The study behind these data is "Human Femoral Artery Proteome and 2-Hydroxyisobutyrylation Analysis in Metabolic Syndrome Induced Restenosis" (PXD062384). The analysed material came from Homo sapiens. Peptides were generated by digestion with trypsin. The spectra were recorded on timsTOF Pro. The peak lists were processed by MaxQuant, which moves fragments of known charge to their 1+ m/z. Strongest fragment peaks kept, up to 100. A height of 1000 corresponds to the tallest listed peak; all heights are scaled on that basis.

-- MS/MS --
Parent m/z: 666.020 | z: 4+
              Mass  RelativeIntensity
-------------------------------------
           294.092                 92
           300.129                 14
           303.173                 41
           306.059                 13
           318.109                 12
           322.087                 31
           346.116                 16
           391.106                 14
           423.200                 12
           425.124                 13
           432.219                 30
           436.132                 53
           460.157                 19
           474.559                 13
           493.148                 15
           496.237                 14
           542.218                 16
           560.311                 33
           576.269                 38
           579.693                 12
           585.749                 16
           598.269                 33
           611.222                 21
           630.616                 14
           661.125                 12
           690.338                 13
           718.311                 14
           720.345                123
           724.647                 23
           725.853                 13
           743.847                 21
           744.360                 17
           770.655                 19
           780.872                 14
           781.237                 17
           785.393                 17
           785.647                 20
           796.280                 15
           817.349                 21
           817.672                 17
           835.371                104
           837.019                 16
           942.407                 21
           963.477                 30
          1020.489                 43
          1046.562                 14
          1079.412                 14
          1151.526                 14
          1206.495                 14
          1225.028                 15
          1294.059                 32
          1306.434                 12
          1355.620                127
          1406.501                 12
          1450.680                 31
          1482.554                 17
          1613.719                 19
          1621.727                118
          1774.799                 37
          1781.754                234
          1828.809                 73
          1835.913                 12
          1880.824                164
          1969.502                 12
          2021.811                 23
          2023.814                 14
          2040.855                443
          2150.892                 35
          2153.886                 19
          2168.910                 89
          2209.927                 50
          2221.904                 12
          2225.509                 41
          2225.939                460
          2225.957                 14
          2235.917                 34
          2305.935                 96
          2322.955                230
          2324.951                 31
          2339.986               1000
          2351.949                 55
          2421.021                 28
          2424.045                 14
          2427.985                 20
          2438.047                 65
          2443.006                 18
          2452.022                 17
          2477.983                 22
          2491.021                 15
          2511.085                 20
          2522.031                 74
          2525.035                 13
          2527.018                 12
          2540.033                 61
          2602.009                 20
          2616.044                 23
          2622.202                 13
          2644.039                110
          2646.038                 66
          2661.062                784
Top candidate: C(cys)VNGQC(cam)VC(cam)HEGFMGKDC(cam)KEQR
ID confidence: 85%
Next best: none in contention
Theoretical neutral mass: 2660.0481 Da
Intensity explained: 73%
Source protein: Tenascin (TNC, P24821)
Protein's organism: Homo sapiens
Measured neutral mass: 2660.051 Da
Assigned peaks: y2 at 303.173, y3 at 432.219, y4 at 560.311, y5 at 720.345, y6 at 835.371, y7 at 963.477, y8 at 1020.489, y9 at 1151.526, y9++ at 576.269, y11 at 1355.620, y13 at 1621.727, y14 at 1781.754, y15 at 1880.824, y16 at 2040.855, y17 at 2168.910, y18 at 2225.939, y19 at 2339.986, y19++++ at 585.749, b2 at 322.087, b3 at 436.132, b4 at 493.148, b6 at 781.237, b10 at 1306.434, y6-H2O at 817.349, y16-NH3 at 2023.814, y17-H2O at 2150.892, y19-NH3 at 2322.955, y20-H2O at 2421.021, a2 at 294.092, p at 2661.062, int. NGQ at 300.129, int. GQC(cam) at 346.116, int. NGQC(cam) at 460.157